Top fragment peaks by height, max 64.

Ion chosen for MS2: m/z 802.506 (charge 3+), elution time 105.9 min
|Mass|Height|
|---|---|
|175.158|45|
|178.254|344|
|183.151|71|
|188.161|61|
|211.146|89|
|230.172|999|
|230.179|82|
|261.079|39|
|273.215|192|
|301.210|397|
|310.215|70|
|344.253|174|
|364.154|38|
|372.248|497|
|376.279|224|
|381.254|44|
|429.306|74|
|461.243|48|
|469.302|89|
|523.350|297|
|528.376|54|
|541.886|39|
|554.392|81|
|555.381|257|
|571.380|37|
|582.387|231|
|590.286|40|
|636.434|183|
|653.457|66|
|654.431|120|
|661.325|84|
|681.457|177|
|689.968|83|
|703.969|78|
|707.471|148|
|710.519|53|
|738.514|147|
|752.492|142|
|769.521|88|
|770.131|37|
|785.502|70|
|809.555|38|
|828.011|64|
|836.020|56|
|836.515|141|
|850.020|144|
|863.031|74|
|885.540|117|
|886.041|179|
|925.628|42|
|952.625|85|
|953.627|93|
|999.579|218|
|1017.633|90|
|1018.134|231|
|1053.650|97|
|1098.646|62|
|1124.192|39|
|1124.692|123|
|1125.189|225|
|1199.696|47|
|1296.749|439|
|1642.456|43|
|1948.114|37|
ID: [TMT6plex]-AAPIVAK[TMT6plex]PTVYEAIFK[TMT6plex]
Probability: 99%
Modifications: a TMT 6/10/11-plex tag on the N-terminus, a TMT 6/10/11-plex tag on K7 and a TMT 6/10/11-plex tag on K16
Calculated monoisotopic mass: 2404.4702 Da
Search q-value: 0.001
Taxon: Desulfitobacterium hafniense
Precursor neutral mass: 2404.496 Da
Residues whose order the peaks leave open: none
Fragment ions: 183.151 -> int(PI-CO), 211.146 -> int(PI), 230.172 -> whole tag, 273.215 -> a_1, 301.210 -> b_1, 310.215 -> int(PIV), 344.253 -> a_2, 364.154 -> int(YEA), 372.248 -> b_2, 376.279 -> y_1, 381.254 -> int(APIV), 429.306 -> int(AK[TMT6plex]), 461.243 -> int(PTVY), 469.302 -> b_3, 523.350 -> y_2, 528.376 -> int(VAK[TMT6plex]), 554.392 -> a_4, 555.381 -> b_7++, 582.387 -> b_4, 590.286 -> int(PTVYE), 636.434 -> y_3, 653.457 -> a_5, 654.431 -> b_9++, 661.325 -> int(PTVYEA), 681.457 -> b_5, 703.969 -> b_10++, 707.471 -> y_4, 738.514 -> int(PIVAK[TMT6plex]), 752.492 -> b_6, 785.502 -> b_11++, 836.515 -> y_5, 850.020 -> b_12++, 863.031 -> y_11++, 885.540 -> b_13++, 886.041 -> b_13++ isotope, 999.579 -> y_6, 1017.633 -> y_14++, 1098.646 -> y_7, 1199.696 -> y_8, 1296.749 -> y_9

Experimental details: The sample analysed here came from Desulfitobacterium hafniense DCB-2. Recorded for this sample: strain: DCB-2; material: cells; extract: OFF-Gel peptide fraction; fraction: 11. Peptides were generated by digestion with trypsin. Instrument = Orbitrap Fusion Lumos; fragmentation = HCD.